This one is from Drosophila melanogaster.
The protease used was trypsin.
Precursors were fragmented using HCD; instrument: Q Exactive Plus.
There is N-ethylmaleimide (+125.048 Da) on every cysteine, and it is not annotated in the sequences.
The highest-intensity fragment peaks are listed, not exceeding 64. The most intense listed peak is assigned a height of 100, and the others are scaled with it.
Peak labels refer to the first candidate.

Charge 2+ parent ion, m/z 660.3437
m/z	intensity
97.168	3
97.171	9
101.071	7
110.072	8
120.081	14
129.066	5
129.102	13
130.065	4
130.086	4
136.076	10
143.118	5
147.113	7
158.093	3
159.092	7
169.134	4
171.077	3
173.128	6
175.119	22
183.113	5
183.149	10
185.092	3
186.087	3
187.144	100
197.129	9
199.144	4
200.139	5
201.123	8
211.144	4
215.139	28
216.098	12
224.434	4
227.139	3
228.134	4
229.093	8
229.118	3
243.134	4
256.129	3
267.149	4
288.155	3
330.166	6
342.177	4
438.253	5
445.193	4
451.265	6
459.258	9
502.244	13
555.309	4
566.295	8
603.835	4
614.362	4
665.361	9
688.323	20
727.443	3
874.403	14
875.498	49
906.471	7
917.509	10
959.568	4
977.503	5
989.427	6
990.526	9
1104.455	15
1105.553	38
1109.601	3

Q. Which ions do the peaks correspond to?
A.
175.119 → y1 +R
451.265 → y3 +LY
566.295 → y4 +D
665.361 → y5 +V
875.498 → y7 +PI
438.253 → y7++
990.526 → y8 +N[Deamidated]
1105.553 → y9 +D
215.139 → b2 +TI
330.166 → b3 +D
445.193 → b4 +N[Deamidated]
158.093 → y1-NH3
197.129 → b2-H2O
187.144 → a2
183.149 → PI-CO internal
201.123 → ID-CO internal
211.144 → PI internal
229.118 → ID internal
136.076 → immonium Y

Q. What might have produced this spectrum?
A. TIDN[Deamidated]PIVDLYR (0.99)

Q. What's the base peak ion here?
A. m/z 187.144 is identified as a2, representing the first 2 residues (TI), charge 1+, minus CO.